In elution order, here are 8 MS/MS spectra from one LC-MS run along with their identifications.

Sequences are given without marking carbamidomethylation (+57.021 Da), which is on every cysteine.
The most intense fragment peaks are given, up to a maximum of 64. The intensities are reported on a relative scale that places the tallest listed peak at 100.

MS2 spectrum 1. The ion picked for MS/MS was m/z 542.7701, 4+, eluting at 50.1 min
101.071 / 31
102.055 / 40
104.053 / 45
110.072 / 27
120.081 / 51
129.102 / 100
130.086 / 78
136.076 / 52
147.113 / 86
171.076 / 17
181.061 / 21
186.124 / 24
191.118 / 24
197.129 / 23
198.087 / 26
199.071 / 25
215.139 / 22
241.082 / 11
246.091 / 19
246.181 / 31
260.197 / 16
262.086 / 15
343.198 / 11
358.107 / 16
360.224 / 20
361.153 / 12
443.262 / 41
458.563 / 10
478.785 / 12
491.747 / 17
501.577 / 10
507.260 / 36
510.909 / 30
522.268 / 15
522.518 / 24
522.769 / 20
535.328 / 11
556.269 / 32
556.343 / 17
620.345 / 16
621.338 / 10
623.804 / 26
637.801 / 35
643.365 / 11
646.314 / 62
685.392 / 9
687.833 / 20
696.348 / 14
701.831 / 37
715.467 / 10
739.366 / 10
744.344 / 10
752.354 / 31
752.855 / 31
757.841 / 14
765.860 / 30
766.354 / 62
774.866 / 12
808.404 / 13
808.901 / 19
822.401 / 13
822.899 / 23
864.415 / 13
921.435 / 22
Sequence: QDMARQLREYQELM(ox)NVK
Reliability: highly likely
Close rivals: -
Fragment ions: 129.102 -> y1-H2O | 147.113 -> y1 | 130.086 -> y1-NH3 | 646.314 -> b10(2+) | 766.354 -> b12-NH3(2+) | 136.076 -> imm(Y) | 104.053 -> imm(M) | 443.262 -> y4-CH4SO | 102.055 -> imm(E) | 701.831 -> b11-NH3(2+) | 507.260 -> y4 | 637.801 -> b10-NH3(2+) | 556.269 -> b9-NH3(2+) | 101.071 -> a1 | 246.181 -> y2 | 765.860 -> b12-H2O(2+) | 822.899 -> b13-NH3(2+) | 360.224 -> y3 | 491.747 -> b8-NH3(2+) | 556.343 -> y5-CH4SO | 620.345 -> y5 | 358.107 -> b3-NH3 | 262.086 -> int. M(ox)N | 822.401 -> b13-H2O(2+) | 774.866 -> b12(2+) | 361.153 -> int. M(ox)NV | 343.198 -> y3-NH3 | 685.392 -> y6-CH4SO

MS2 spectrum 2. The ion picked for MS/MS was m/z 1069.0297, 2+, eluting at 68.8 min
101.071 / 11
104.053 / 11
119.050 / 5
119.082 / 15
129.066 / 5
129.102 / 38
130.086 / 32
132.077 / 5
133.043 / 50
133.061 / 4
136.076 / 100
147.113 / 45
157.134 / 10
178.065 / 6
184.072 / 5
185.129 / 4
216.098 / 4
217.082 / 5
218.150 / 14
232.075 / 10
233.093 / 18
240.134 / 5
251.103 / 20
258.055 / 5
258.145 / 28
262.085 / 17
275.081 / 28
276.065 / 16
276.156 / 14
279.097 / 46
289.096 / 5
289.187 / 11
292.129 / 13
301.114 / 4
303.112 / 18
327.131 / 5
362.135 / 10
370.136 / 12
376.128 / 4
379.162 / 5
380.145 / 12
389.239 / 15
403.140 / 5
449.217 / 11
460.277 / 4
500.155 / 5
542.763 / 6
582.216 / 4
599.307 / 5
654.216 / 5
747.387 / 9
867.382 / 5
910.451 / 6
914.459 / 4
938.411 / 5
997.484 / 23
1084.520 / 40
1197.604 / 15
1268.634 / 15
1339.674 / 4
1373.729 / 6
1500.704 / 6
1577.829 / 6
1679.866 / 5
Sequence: ADNSATGFGTGTRALEQALEK
Reliability: highly likely
Close rivals: -
Fragment ions: 147.113 -> y1 | 129.102 -> y1-H2O | 130.086 -> y1-NH3 | 258.145 -> y2-H2O | 389.239 -> y3 | 276.156 -> y2 | 370.136 -> b4-H2O | 101.071 -> imm(Q) | 1373.729 -> y13 | 1577.829 -> y15 | 301.114 -> b3 | 460.277 -> y4

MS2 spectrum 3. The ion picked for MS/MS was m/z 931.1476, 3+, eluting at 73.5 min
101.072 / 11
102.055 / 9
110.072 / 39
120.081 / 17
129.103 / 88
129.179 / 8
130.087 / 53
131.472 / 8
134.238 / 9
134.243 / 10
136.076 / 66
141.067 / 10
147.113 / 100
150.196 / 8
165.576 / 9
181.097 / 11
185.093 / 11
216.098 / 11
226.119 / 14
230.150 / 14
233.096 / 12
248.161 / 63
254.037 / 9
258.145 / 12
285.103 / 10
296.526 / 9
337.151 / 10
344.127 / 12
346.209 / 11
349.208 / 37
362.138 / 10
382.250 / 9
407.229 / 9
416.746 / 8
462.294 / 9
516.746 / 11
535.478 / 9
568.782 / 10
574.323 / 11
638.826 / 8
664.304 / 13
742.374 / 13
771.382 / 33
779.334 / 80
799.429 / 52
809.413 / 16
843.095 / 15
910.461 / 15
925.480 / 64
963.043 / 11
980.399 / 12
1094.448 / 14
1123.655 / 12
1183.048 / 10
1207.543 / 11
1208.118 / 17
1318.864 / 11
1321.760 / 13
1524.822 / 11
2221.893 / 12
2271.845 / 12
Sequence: AGSRYEDSNNLGTSHLLRLASSLTTK
Reliability: highly likely
Close rivals: -
Fragment ions: 147.113 -> y1 | 129.103 -> y1-H2O | 779.334 -> b7 | 136.076 -> imm(Y) | 925.480 -> precursor-NH3(3+) | 248.161 -> y2 | 130.087 -> y1-NH3 | 110.072 -> imm(H) | 349.208 -> y3 | 230.150 -> y2-H2O | 1094.448 -> b10 | 664.304 -> b6 | 980.399 -> b9 | 101.072 -> a2 | 1207.543 -> b11 | 216.098 -> b3 | 462.294 -> y4 | 102.055 -> imm(E)

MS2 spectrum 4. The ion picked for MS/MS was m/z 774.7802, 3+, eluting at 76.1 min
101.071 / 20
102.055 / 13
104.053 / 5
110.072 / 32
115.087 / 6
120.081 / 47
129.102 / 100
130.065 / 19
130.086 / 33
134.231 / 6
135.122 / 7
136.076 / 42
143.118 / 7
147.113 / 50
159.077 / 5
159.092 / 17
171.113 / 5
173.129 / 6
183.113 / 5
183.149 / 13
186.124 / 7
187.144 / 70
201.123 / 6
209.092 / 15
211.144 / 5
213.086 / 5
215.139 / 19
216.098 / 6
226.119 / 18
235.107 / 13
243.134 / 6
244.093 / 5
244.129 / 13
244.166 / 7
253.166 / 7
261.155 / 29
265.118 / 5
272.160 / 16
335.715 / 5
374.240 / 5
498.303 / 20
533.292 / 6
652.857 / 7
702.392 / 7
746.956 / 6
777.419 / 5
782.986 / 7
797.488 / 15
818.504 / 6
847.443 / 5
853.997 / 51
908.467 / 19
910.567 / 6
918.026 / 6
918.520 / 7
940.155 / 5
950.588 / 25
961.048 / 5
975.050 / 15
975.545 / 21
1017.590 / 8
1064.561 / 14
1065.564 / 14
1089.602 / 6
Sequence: LRLDSIVIQQGRLVDQNLNK
Reliability: highly likely
Close rivals: -
Fragment ions: 129.102 -> y1-H2O | 853.997 -> b15(2+) | 147.113 -> y1 | 130.086 -> y1-NH3 | 261.155 -> y2 | 975.545 -> b17(2+) 13C | 101.071 -> imm(Q) | 498.303 -> b4 | 797.488 -> b7 | 975.050 -> b17(2+) | 244.129 -> y2-NH3 | 918.520 -> b16(2+) 13C | 253.166 -> b2-NH3 | 746.956 -> b13(2+) | 918.026 -> b16(2+) | 910.567 -> b8 | 374.240 -> y3

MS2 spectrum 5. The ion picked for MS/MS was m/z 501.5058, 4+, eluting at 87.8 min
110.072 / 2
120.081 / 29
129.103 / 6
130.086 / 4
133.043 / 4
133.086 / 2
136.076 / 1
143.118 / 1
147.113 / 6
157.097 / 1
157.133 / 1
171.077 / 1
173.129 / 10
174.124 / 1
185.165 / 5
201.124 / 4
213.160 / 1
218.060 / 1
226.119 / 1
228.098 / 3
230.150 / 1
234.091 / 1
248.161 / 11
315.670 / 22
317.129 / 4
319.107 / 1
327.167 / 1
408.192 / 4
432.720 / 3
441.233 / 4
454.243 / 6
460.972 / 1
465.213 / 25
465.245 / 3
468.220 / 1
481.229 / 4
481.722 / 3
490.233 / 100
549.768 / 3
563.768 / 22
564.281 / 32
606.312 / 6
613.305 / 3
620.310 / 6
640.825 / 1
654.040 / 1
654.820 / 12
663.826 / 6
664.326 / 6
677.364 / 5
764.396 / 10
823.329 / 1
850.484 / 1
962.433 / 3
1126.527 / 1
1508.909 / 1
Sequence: RRTTDFSDFLSIVGCTK
Reliability: almost certain
Close rivals: -
Fragment ions: 490.233 -> b8(2+) | 564.281 -> y5 | 120.081 -> imm(F) | 465.213 -> y4 | 563.768 -> b9(2+) | 315.670 -> b5(2+) | 654.820 -> b11-H2O(2+) | 248.161 -> y2 | 764.396 -> y7 | 173.129 -> int. LS-CO | 147.113 -> y1 | 620.310 -> b10(2+) | 129.103 -> y1-H2O | 664.326 -> b11(2+) 13C | 663.826 -> b11(2+) | 677.364 -> y6 | 185.165 -> int. IV-CO | 133.043 -> imm(C(cam)) | 201.124 -> int. LS | 408.192 -> y3 | 481.229 -> b8-H2O(2+) | 317.129 -> int. VGC | 130.086 -> y1-NH3 | 613.305 -> b5-NH3 | 481.722 -> b8-NH3(2+) | 432.720 -> b7(2+) | 962.433 -> b8-NH3 | 218.060 -> int. GC | 230.150 -> y2-H2O | 319.107 -> int. GCT | 1126.527 -> b9 | 157.097 -> int. VG | 213.160 -> int. IV

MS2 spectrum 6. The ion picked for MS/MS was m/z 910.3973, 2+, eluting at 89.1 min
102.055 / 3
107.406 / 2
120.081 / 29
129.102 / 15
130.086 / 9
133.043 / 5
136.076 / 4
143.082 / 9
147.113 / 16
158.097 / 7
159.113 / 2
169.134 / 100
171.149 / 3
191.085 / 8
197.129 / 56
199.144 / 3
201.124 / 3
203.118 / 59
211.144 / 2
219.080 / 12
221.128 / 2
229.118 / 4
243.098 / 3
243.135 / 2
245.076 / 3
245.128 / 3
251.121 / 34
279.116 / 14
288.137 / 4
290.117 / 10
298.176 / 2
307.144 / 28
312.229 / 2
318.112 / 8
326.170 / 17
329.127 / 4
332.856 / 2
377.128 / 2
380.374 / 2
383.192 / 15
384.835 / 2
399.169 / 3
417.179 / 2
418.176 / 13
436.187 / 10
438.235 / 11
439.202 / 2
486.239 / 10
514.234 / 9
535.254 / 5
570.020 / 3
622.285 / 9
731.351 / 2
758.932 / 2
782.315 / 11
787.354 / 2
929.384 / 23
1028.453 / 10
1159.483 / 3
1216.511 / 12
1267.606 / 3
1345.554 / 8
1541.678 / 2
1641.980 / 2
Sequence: FMPVEGMVFCSVECK
Reliability: almost certain
Close rivals: -
Fragment ions: 251.121 -> a2 | 120.081 -> imm(F) | 307.144 -> y2 | 929.384 -> y7 | 326.170 -> int. PVE | 147.113 -> y1 | 129.102 -> y1-H2O | 383.192 -> int. PVEG | 279.116 -> b2 | 418.176 -> y3-H2O | 1216.511 -> y10 | 782.315 -> y6 | 1028.453 -> y8 | 436.187 -> y3 | 290.117 -> y2-NH3 | 622.285 -> y5 | 514.234 -> int. PVEGM | 130.086 -> y1-NH3 | 1345.554 -> y11 | 318.112 -> int. EGM | 133.043 -> imm(C(cam)) | 535.254 -> y4 | 288.137 -> int. GMV | 102.055 -> imm(E) | 1159.483 -> y9 | 1541.678 -> y13 | 417.179 -> int. VEGM

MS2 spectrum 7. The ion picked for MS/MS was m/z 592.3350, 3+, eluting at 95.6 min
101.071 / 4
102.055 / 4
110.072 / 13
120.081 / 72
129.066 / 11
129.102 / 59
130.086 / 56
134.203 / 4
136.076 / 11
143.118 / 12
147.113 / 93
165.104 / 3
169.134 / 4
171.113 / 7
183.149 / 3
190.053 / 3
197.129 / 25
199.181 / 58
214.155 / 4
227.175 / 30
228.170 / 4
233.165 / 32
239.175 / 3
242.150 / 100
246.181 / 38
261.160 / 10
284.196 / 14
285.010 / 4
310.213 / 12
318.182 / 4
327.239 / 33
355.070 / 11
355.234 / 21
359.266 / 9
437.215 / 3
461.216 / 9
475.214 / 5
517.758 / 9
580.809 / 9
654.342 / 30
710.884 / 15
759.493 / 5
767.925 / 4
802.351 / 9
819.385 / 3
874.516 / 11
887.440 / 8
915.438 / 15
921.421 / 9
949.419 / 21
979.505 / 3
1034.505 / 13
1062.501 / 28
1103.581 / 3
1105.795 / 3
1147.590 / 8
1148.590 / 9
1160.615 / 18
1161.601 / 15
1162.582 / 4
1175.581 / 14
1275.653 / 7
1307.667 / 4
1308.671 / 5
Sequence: AGLILFGNDDRMLLVK
Reliability: almost certain
Close rivals: -
Fragment ions: 242.150 -> b3 | 147.113 -> y1 | 120.081 -> imm(F) | 129.102 -> y1-H2O | 199.181 -> int. LI-CO | 130.086 -> y1-NH3 | 246.181 -> y2 | 327.239 -> a4 | 233.165 -> int. LF-CO | 654.342 -> y11(2+) | 227.175 -> int. LI | 355.234 -> b4 | 1160.615 -> y10 | 710.884 -> y12(2+) | 284.196 -> int. GLI | 143.118 -> int. GL-CO | 129.066 -> b2 | 874.516 -> y7 | 261.160 -> int. LF | 359.266 -> y3 | 580.809 -> y10(2+) | 171.113 -> int. GL | 759.493 -> y6 | 1308.671 -> y11 13C | 101.071 -> a2 | 214.155 -> a3 | 228.170 -> y2-H2O | 1307.667 -> y11 | 318.182 -> int. LFG | 1103.581 -> y9

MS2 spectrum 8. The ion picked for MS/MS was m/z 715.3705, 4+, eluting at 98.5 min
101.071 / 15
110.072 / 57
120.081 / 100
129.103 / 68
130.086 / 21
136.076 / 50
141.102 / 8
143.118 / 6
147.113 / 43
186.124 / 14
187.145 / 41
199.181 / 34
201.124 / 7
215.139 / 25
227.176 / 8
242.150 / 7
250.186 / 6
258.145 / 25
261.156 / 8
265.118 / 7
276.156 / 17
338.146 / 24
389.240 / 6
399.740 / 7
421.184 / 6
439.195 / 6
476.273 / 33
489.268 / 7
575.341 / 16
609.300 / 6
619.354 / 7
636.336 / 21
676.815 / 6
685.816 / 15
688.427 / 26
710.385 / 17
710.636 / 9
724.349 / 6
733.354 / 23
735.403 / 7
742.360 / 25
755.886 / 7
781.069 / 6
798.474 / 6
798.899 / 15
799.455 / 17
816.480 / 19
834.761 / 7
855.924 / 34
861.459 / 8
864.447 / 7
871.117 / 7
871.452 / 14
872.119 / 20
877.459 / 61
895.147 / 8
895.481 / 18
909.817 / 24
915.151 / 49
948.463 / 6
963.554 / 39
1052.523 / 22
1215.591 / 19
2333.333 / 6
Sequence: EAHTTISSNDRASLINNAFQLVSIEK
Reliability: almost certain
Close rivals: -
Fragment ions: 120.081 -> imm(F) | 129.103 -> y1-H2O | 110.072 -> imm(H) | 147.113 -> y1 | 187.145 -> int. TI-CO | 963.554 -> y8 | 855.924 -> b16(2+) | 199.181 -> int. LI-CO | 476.273 -> y4 | 688.427 -> y6 | 258.145 -> y2-H2O | 215.139 -> int. TI | 742.360 -> b14(2+) | 338.146 -> b3 | 733.354 -> b14-H2O(2+) | 130.086 -> y1-NH3 | 816.480 -> y7 | 799.455 -> y7-NH3 | 276.156 -> y2 | 575.341 -> y5 | 798.899 -> b15(2+) | 101.071 -> imm(Q) | 685.816 -> b13(2+) | 227.176 -> int. LI | 201.124 -> int. IS | 242.150 -> int. QL | 399.740 -> y7-H2O(2+) | 439.195 -> b4 | 676.815 -> b13-H2O(2+) | 421.184 -> b4-H2O | 724.349 -> b20(3+) | 948.463 -> b18(2+) | 389.240 -> y3 | 798.474 -> y7-H2O

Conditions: The sample was prepared from Mus musculus. The study measures protein turnover and expression of intestinal epithelial cell proteins in mice by in vivo stable isotope labelling over time. Five intestinal segments are compared, and germ-free mice are compared with conventionally raised mice. Epithelial cells were lysed in boiling SDS buffer, digested with LysC by FASP and fractionated by SAX into pH fractions. Mucus samples were prepared by FASP with guanidinium chloride. Analysis was by nanoLC-MS/MS on a Q Exactive. The sample: fraction: SAX fraction pH 3. The technique used to fragment the peptides was HCD.